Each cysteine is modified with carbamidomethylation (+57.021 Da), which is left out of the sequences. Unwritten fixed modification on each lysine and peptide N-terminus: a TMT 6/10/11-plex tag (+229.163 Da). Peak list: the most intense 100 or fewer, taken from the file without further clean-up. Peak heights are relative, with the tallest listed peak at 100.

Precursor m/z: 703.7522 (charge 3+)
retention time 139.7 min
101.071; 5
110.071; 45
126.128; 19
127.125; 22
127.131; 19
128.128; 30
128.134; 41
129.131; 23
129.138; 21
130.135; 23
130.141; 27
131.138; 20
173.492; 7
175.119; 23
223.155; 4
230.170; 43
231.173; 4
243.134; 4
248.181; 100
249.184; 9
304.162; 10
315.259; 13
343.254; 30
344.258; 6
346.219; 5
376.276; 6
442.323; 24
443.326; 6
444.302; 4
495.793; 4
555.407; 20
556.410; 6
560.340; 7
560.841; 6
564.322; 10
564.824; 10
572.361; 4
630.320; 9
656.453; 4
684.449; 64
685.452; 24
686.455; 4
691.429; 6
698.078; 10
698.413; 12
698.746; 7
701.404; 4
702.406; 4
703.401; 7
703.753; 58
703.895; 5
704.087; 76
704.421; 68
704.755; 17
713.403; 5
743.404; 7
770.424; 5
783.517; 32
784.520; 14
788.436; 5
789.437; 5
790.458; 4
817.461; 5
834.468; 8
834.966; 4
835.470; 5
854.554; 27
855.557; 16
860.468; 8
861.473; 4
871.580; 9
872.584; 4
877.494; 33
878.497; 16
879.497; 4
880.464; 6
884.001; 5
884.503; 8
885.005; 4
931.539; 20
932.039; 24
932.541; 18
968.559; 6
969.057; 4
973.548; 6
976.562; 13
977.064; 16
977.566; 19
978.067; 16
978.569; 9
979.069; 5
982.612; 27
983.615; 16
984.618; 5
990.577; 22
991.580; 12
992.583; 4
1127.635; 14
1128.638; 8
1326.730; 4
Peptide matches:
1) IVEGILKRPPDEQ(deam)R (low, 45%)
Precursor neutral mass: 2108.235 Da
Fragment matches: 175.12 y1 | 304.16 y2 | 834.47 y12^2 | 884.00 y13^2 | 343.25 b1 | 442.32 b2 | 854.55 b6 | 315.26 a1 | 698.08 precursor-NH3^3 | 703.75 precursor^3 | 230.17 tag ion | 126.13 tag reporter | 127.13 tag reporter | 127.13 tag reporter | 128.13 tag reporter | 128.13 tag reporter | 129.13 tag reporter | 129.14 tag reporter | 130.14 tag reporter | 130.14 tag reporter | 131.14 tag reporter | 231.17 tag ion iso1 | 344.26 b1 iso1 | 443.33 b2 iso1 | 698.41 precursor-NH3^3 iso1 | 698.75 precursor-NH3^3 iso2 | 704.09 precursor^3 iso1 | 704.42 precursor^3 iso2 | 704.76 precursor^3 iso3 | 834.97 y12^2 iso1 | 835.47 y12^2 iso2 | 855.56 b6 iso1 | 884.50 y13^2 iso1 | 885.01 y13^2 iso2

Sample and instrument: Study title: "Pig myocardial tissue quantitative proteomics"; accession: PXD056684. Biological source: Sus scrofa domesticus. Experimental condition: strain: Large White; material: myocardial tissue. Proteolysis was carried out with trypsin. The spectra come from Orbitrap Fusion, and fragmentation was by HCD.